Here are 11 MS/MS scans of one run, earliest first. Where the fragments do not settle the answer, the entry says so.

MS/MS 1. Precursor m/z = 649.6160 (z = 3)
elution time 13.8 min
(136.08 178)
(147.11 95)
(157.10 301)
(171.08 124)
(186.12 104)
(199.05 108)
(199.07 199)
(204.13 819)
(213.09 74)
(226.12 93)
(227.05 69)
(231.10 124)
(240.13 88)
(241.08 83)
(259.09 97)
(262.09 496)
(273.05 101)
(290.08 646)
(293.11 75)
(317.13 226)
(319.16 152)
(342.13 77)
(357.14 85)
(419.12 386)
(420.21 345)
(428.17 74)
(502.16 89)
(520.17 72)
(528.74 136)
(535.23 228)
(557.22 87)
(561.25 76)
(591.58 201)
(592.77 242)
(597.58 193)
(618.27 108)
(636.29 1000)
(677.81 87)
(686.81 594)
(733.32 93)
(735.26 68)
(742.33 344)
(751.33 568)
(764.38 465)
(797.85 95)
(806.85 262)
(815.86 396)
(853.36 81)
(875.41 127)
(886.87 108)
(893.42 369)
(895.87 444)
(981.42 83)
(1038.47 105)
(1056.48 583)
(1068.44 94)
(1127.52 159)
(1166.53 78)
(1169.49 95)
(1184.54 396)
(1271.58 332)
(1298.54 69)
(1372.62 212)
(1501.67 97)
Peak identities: {"y1 +K": 147.11, "y2 +G": 204.13, "y3 +D": 319.16, "y4 +T": 420.21, "y5 +D": 535.23, "y6 +T": 636.29, "y7 +K": 764.38, "y8 +E": 893.42, "y9 +Y": 1056.48, "y9(2+)": 528.74, "y10 +A": 1127.52, "y11 +G": 1184.54, "y11(2+)": 592.77, "y12 +S": 1271.58, "y13 +T": 1372.62, "y13(2+)": 686.81, "y14 +E": 1501.67, "y14(2+)": 751.33, "y15(2+) +E": 815.86, "y16(2+) +C(cam)": 895.87, "y16(3+)": 597.58, "b2 +GV": 157.10, "b3 +C(cam)": 317.13, "y2-H2O": 186.12, "y6-H2O": 618.27, "y8-H2O": 875.41, "y9-H2O": 1038.47, "y11-H2O": 1166.53, "y13-H2O(2+)": 677.81, "y14-H2O(2+)": 742.33, "y15-H2O(2+)": 806.85, "y16-H2O(2+)": 886.87, "internal ET-H2O": 213.09, "internal ET": 231.10, "internal EE-H2O": 241.08, "internal EE": 259.09, "internal C(cam)E-CO": 262.09, "internal C(cam)E": 290.08, "internal YE": 293.11, "internal C(cam)EE": 419.12, "internal C(cam)EET": 520.17, "Imm-Y": 136.08}
Top hit: GVC(cam)EETSGAYEKTDTDGK [secure, 99%]
Chemical formula: C78H123N21O35S | Theoretical neutral mass: 1945.8211 Da | Bond coverage: 16 of 17 | Species: Homo sapiens | Residues whose order the peaks leave open: G1-V2

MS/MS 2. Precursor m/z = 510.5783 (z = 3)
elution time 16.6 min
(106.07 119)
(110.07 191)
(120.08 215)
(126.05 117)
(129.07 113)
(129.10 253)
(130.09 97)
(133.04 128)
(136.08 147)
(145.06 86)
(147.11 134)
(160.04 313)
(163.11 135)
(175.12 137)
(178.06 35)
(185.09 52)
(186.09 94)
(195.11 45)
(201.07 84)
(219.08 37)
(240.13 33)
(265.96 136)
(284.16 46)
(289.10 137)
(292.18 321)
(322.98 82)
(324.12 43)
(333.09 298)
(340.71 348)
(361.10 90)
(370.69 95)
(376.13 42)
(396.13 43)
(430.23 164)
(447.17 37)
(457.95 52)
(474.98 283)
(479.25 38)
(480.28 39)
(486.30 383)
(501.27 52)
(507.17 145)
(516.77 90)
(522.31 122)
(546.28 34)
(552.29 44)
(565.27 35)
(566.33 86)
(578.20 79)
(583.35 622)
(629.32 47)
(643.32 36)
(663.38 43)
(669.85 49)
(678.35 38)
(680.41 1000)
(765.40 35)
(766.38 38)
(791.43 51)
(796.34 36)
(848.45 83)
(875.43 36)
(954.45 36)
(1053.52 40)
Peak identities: {"y1 +R": 175.12, "y4 +PTI": 486.30, "y5 +P": 583.35, "y5(2+)": 292.18, "y6 +P": 680.41, "y6(2+)": 340.71, "b2 +MS": 219.08, "b4 +C(cam)Q": 507.17, "b5 +A": 578.20, "y5-NH3": 566.33, "y6-NH3": 663.38, "y7-NH3": 791.43, "y8-NH3": 848.45, "b2-H2O": 201.07, "b3-H2O": 361.10, "internal SG": 145.06, "internal GQ": 186.09, "internal PP": 195.11, "internal C(cam)Q": 289.10, "internal SC(cam)Q": 376.13, "Imm-C(cam)": 133.04}
Top hit: MSC(cam)QASGQPPPTIR [secure, 99%]
Chemical formula: C62H104N20O21S2 | Theoretical neutral mass: 1528.7126 Da | Bond coverage: 7 of 13 | Species: Homo sapiens | Residues whose order the peaks leave open: M1-S2, C3-Q4, S6-Q8, P11-I13

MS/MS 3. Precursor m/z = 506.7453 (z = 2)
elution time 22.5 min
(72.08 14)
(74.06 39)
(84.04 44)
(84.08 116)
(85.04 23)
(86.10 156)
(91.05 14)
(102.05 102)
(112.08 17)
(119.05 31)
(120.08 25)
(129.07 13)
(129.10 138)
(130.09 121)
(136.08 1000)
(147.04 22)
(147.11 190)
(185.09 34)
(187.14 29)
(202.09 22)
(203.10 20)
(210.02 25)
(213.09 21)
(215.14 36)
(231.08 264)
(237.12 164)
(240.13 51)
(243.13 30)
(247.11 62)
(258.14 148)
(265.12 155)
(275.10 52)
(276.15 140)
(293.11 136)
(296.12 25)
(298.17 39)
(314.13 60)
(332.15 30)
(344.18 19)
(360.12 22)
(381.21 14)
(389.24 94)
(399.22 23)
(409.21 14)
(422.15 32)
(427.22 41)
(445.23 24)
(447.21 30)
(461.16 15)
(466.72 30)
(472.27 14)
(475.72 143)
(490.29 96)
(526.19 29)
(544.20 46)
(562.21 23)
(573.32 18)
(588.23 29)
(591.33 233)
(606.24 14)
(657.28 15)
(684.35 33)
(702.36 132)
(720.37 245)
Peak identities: {"y1 +K": 147.11, "y5": 591.33, "y6 +E": 720.37, "b2 +EY": 293.11, "b3 +E": 422.15, "y1-H2O": 129.10, "y1-NH3": 130.09, "y6-H2O": 702.36, "b2-H2O": 275.10, "a1": 102.05, "a2": 265.12, "internal EI-CO": 215.14, "internal EI": 243.13, "internal HHG": 332.15, "internal IHHG": 445.23, "Imm-E-H2O": 84.04, "Imm-K-NH3": 84.08, "Imm-L/I": 86.10, "Imm-Y": 136.08}
Top hit: EYEIHHGK [favoured, 80%] / none of these [outside chance, 20%]

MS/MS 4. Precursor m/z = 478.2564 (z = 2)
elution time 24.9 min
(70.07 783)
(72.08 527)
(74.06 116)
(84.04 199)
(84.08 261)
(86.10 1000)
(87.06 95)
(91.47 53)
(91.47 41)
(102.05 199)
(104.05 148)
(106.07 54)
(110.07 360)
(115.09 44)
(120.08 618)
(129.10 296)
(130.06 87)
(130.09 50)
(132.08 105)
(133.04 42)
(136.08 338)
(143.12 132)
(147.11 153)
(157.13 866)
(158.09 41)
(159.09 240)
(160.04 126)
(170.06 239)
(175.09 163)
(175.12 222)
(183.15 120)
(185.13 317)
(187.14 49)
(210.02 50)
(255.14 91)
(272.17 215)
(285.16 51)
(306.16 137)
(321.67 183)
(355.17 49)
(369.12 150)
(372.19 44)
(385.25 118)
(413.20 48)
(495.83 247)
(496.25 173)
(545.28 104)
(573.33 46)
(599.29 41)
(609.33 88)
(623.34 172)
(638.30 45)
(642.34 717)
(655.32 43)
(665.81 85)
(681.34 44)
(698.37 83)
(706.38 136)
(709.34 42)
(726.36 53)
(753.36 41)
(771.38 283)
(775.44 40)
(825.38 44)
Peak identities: {"y1 +R": 175.12, "y2 +P": 272.17, "y3 +L": 385.25, "y4 +C(cam)": 545.28, "y5 +P": 642.34, "y5(2+)": 321.67, "y6 +E": 771.38, "b2 +AI": 185.13, "y1-NH3": 158.09, "y2-NH3": 255.14, "a2": 157.13, "Imm-P": 70.07, "Imm-E-H2O": 84.04, "Imm-L/I": 86.10, "Imm-E": 102.05, "Imm-C(cam)": 133.04}
Top hit: AIEPC(cam)LPR [secure, 99%]
Chemical formula: C41H70N12O12S | Theoretical neutral mass: 954.4957 Da | Bond coverage: 6 of 7 | Species: Homo sapiens | Residues whose order the peaks leave open: A1-I2

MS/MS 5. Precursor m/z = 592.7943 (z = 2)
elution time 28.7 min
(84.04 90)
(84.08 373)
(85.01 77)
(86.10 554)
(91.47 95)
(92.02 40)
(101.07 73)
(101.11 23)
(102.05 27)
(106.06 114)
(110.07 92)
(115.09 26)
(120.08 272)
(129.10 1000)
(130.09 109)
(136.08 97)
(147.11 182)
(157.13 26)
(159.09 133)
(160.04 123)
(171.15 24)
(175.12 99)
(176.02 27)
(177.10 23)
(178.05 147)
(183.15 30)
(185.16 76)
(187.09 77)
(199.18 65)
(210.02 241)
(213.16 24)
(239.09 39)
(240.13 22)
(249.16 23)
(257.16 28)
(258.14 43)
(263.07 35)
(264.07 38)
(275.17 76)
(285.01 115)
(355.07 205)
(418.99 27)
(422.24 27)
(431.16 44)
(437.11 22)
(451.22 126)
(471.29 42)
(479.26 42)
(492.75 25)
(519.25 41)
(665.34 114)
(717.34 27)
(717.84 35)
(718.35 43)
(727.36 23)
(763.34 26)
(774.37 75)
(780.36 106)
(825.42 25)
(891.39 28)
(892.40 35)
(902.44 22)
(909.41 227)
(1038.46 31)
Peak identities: {"y1 +K": 147.11, "y2 +Q": 275.17, "y3 +F": 422.24, "y4 +G": 479.26, "y4(2+)": 240.13, "y5 +W": 665.34, "y6 +D": 780.36, "y7 +E": 909.41, "y8(2+) +K": 519.25, "b6": 763.34, "b8 +FQ": 1038.46, "y1-H2O": 129.10, "y1-NH3": 130.09, "y2-H2O": 257.16, "y2-NH3": 258.14, "b7-H2O": 892.40, "internal EDW": 431.16, "Imm-E-H2O": 84.04, "Imm-K-NH3": 84.08, "Imm-Q": 101.07, "Imm-K": 101.11, "Imm-E": 102.05, "Imm-F": 120.08, "Imm-W": 159.09}
Top hit: FKEDWGFQK [probable, 90%]
Chemical formula: C57H77N13O15 | Theoretical neutral mass: 1183.5662 Da | Bond coverage: 8 of 8 | Species: Homo sapiens | Residues whose order the peaks leave open: none

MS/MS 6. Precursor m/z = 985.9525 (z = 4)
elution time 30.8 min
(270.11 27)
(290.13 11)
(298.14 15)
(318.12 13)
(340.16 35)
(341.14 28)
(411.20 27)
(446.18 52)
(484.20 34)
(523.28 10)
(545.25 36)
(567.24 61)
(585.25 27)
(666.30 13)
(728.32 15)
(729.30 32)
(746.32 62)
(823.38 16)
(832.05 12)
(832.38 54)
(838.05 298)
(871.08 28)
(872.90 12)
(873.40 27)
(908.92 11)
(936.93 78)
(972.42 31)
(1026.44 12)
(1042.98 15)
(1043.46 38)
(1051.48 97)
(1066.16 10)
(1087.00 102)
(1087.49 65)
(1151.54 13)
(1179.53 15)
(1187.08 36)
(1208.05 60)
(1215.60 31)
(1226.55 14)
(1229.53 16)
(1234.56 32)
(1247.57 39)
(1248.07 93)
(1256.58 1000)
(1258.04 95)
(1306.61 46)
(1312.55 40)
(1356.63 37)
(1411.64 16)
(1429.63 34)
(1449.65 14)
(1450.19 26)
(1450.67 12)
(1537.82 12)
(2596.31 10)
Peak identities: {"y15(2+)": 872.90, "y17(2+) +GA": 936.93, "y19(2+) +QT": 1051.48, "y20(2+) +A": 1087.00, "y22(2+) +GQ": 1179.53, "y23(2+) +G": 1208.05, "y24(2+) +P": 1256.58, "y24(3+)": 838.05, "y25(3+) +V": 871.08, "y26(2+) +T": 1356.63, "y28(2+) +GE": 1449.65, "b2 +WM": 318.12, "b3 +Q": 446.18, "b4 +V": 545.25, "b6 +SN": 746.32, "b8 +PE": 972.42, "b9 +A": 1043.46, "b11 +GE": 1229.53, "b13 +TV": 1429.63, "y19-NH3(2+)": 1042.98, "y24-H2O(2+)": 1247.57, "y24-NH3(2+)": 1248.07, "b6-H2O": 728.32, "b6-NH3": 729.30, "b9-NH3": 1026.44, "b12-H2O": 1312.55, "b13-H2O": 1411.64, "a2": 290.13, "internal PEA": 298.14, "internal PGGQ": 340.16, "internal NPE": 341.14, "internal PGGQA": 411.20, "internal PEAGE": 484.20, "internal PEAGET": 585.25}
Top hit: WMQVSNPEAGETVPGGQAQTGASTESGRQEWSSTHPR [probable, 90%]
Chemical formula: C164H250N52O60S | Theoretical neutral mass: 3939.7831 Da | Bond coverage: 15 of 36 | Species: Homo sapiens | Residues whose order the peaks leave open: W1-M2, S5-N6, P7-E8, G10-E11, G16-Q17, Q19-T20, G21-A22, S23-R37

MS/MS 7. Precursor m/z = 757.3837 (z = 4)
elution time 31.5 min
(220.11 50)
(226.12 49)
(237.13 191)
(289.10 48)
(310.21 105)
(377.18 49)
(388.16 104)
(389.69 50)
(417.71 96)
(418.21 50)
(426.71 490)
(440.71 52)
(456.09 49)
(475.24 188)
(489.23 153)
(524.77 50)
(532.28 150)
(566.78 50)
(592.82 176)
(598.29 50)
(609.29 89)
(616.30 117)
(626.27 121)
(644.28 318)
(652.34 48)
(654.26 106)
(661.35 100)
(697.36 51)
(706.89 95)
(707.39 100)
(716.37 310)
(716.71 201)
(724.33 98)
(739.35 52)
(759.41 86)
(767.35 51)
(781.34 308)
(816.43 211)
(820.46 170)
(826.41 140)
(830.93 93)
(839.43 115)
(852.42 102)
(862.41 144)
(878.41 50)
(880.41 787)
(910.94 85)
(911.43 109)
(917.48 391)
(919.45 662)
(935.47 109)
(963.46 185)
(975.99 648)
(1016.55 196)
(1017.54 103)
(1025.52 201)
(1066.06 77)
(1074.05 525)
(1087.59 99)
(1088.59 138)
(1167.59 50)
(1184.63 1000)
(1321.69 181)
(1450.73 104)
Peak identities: {"y4": 532.28, "y6 +NL": 759.41, "y7 +G": 816.43, "y8 +T": 917.48, "y9 +V": 1016.55, "y10 +A": 1087.59, "y11 +P": 1184.63, "y11(2+)": 592.82, "y12 +H": 1321.69, "y12(2+)": 661.35, "y13 +E": 1450.73, "y15(2+) +QV": 839.43, "y16(2+) +C(cam)": 919.45, "y17(2+) +I": 975.99, "y18(2+) +V": 1025.52, "y19(2+) +P": 1074.05, "y19(3+)": 716.37, "b2 +VH": 237.13, "b5 +KED": 609.29, "b6 +D": 724.33, "b7 +G": 781.34, "b8 +V": 880.41, "b8(2+)": 440.71, "b9(2+) +P": 489.23, "b13(2+)": 739.35, "y11-NH3": 1167.59, "y12-H2O(2+)": 652.34, "y15-NH3(2+)": 830.93, "y16-NH3(2+)": 910.94, "b8-H2O": 862.41, "a8": 852.42, "internal C(cam)Q": 289.10, "internal PVI": 310.21, "internal C(cam)QV": 388.16, "y16-NH3(2+) 13C": 911.43}
Top hit: VHKEDDGVPVIC(cam)QVEHPAVTGNLQTQR [secure, 99%]
Chemical formula: C128H208N40O43S | Theoretical neutral mass: 3025.5040 Da | Bond coverage: 19 of 26 | Species: Homo sapiens | Residues whose order the peaks leave open: V1-H2, K3-D5, N22-L23, Q24-R27

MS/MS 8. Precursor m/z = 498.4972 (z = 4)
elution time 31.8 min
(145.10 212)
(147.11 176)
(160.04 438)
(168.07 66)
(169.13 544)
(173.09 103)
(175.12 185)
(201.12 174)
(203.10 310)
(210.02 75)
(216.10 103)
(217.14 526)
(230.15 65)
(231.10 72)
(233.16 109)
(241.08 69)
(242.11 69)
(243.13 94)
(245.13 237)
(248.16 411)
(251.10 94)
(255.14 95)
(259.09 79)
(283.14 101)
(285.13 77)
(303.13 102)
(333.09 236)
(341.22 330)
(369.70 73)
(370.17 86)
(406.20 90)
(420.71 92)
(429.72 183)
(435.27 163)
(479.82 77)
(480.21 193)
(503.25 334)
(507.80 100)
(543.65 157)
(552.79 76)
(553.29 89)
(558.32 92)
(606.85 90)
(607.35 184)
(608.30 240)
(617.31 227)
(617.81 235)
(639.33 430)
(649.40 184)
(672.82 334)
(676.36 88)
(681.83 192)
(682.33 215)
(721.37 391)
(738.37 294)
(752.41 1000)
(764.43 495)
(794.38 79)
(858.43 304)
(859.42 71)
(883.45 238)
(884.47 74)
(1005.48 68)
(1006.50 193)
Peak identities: {"y1 +K": 147.11, "y2 +T": 248.16, "y6": 721.37, "y7 +H": 858.43, "y7(2+)": 429.72, "y8 +F": 1005.48, "y8(2+)": 503.25, "y9(2+) +V": 552.79, "y10(2+) +E": 617.31, "y11(2+) +E": 681.83, "y12(2+) +L": 738.37, "y2-H2O": 230.15, "y7-H2O(2+)": 420.71, "y10-H2O(2+)": 608.30, "y11-H2O(2+)": 672.82, "b4-H2O": 283.14, "b5-H2O": 370.17, "y9(2+) 13C": 553.29, "y10(2+) 13C": 617.81, "y11(2+) 13C": 682.33}
Top hit: GATASQLEEVFHSEKETK [secure, 99%]
Chemical formula: C85H135N23O32 | Theoretical neutral mass: 1989.9643 Da | Bond coverage: 9 of 17 | Species: Homo sapiens | Residues whose order the peaks leave open: G1-Q6, S13-E16

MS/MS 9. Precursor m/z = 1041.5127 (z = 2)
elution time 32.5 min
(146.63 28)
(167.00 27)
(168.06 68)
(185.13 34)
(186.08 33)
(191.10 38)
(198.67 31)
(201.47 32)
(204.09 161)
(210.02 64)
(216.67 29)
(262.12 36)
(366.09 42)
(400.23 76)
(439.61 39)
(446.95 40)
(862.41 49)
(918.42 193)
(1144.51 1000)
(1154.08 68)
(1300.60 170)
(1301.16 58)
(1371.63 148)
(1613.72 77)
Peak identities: {"y3 +PQR": 400.23, "y8": 918.42, "y10 +PE": 1144.51, "y12 +GV": 1300.60, "y13 +A": 1371.63, "y16 +GGQ": 1613.72, "b2 +AL": 185.13, "y17-H2O(2+)": 862.41}
Top hit: ALGVQGGQAGVPEGPGFC(cam)PQR [probable, 90%]
Chemical formula: C89H140N28O28S | Theoretical neutral mass: 2081.0113 Da | Bond coverage: 7 of 20 | Species: Homo sapiens | Residues whose order the peaks leave open: A1-L2, G3-Q5, G6-Q8, G10-V11, P12-E13, G14-C18, P19-R21

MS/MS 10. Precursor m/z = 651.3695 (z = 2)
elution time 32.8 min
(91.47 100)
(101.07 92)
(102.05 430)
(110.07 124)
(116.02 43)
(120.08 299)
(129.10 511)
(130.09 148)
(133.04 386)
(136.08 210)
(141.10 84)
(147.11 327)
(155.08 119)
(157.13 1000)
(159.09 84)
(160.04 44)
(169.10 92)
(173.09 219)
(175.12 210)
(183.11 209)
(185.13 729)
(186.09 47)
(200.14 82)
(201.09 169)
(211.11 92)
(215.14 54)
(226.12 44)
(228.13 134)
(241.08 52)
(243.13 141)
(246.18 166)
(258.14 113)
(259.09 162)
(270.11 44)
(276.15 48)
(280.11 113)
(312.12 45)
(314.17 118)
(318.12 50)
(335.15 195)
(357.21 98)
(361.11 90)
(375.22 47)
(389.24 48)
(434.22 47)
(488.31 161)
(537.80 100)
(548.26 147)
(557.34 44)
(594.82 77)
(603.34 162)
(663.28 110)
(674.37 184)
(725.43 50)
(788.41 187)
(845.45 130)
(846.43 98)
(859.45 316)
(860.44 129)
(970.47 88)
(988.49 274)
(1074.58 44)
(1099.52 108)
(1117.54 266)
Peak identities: {"y1 +K": 147.11, "y2 +E": 276.15, "y3 +L": 389.24, "y7": 845.45, "y9(2+) +TK": 537.80, "y10(2+) +N": 594.82, "b2 +LN": 228.13, "y1-H2O": 129.10, "y1-NH3": 130.09, "y2-H2O": 258.14, "b2-NH3": 211.11, "a2": 200.14, "Imm-E": 102.05}
Top hit: LNTKLDDILEK [probable, 90%]
Chemical formula: C57H100N14O20 | Theoretical neutral mass: 1300.7238 Da | Bond coverage: 6 of 10 | Species: Homo sapiens | Residues whose order the peaks leave open: T3-K4, L5-I8

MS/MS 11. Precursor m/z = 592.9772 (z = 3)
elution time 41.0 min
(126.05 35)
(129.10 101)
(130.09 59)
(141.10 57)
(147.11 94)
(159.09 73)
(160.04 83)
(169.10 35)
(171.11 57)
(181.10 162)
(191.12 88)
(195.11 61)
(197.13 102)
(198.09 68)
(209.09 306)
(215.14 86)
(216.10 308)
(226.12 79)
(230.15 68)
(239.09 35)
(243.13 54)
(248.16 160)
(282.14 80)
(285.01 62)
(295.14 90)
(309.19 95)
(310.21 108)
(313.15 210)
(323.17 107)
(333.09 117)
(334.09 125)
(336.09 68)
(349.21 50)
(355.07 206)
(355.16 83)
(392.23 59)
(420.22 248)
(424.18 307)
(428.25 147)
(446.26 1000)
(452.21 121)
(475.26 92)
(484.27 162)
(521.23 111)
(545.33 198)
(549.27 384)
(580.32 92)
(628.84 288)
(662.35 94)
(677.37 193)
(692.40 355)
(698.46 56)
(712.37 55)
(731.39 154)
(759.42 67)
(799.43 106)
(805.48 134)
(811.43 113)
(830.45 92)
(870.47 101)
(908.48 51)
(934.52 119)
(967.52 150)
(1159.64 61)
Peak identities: {"y1 +K": 147.11, "y2 +T": 248.16, "y3 +T": 349.21, "y4 +P": 446.26, "y5 +V": 545.33, "y6 +F": 692.40, "y7 +I": 805.48, "y8 +E": 934.52, "y10 +PQ": 1159.64, "y10(2+)": 580.32, "y11(2+) +P": 628.84, "y12(2+) +P": 677.37, "b2 +(pyro)-QP": 209.09, "b4 +SQ": 424.18, "b5 +P": 521.23, "y1-H2O": 129.10, "y1-NH3": 130.09, "y2-H2O": 230.15, "y4-H2O": 428.25, "a2": 181.10, "internal PP": 195.11, "internal VP": 197.13, "internal SQ-H2O": 198.09, "internal EI-CO": 215.14, "internal SQ": 216.10, "internal QP": 226.12, "internal EI": 243.13, "internal PSQ-H2O": 295.14, "internal PSQ": 313.15, "internal QPP": 323.17, "internal PQE": 355.16, "internal QPPP": 420.22, "internal PPQE": 452.21, "internal PPPQE": 549.27, "internal PPPQEI": 662.35, "internal PPQEIF": 712.37}
Top hit: (pyro)-QPSQPPPQEIFVPTTK [secure, 99%]
Chemical formula: C82H125N19O25 | Theoretical neutral mass: 1775.9094 Da | Bond coverage: 12 of 15 | Species: Homo sapiens | Residues whose order the peaks leave open: Q1-P2, S3-Q4, P7-Q8

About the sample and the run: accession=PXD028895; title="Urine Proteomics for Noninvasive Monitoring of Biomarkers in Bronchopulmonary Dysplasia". Derived from Homo sapiens. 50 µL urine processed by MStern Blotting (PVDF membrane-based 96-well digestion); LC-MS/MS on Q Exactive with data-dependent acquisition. Sample conditions: material: urine; time: within 72 hours of birth; extract: MStern Blotting tryptic digest. The digest was prepared with trypsin. Instrument and fragmentation method: Q Exactive, HCD.